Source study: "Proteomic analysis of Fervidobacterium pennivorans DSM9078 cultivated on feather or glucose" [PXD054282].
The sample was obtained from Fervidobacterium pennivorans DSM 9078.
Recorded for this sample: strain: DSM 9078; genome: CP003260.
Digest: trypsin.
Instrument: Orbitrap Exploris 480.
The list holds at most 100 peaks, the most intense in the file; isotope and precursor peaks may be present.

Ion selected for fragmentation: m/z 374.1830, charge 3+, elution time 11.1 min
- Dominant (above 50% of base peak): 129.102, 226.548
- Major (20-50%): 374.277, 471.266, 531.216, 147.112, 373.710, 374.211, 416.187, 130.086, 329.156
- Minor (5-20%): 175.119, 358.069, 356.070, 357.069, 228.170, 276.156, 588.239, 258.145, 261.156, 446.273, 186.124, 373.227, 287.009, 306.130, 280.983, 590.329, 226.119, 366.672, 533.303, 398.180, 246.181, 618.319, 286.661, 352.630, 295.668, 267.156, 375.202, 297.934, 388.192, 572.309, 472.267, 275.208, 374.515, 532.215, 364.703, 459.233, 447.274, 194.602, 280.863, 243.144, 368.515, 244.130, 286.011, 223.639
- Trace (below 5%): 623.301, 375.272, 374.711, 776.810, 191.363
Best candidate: RGDSDGSGKNK
P(correct): 99%
Error: +0.3 ppm
Explained intensity: 43%
Taxon: Fervidobacterium pennivorans
Neutral mass: 1119.527 Da
Order taken from the database: R1-D3, G8-K9
Annotated peaks:
129.102 → y1-18
130.086 → y1-17
147.112 → y1
223.639 → y4^2+
243.144 → y2-18
244.130 → y2-17
261.156 → y2
267.156 → y5^2+
286.661 → y6-18^2+
295.668 → y6^2+
329.156 → b3
388.192 → a4
398.180 → b4-18
416.187 → b4
446.273 → y4
447.274 → y4 13C
531.216 → b5
532.215 → b5 13C
533.303 → y5
572.309 → y6-18
588.239 → b6
590.329 → y6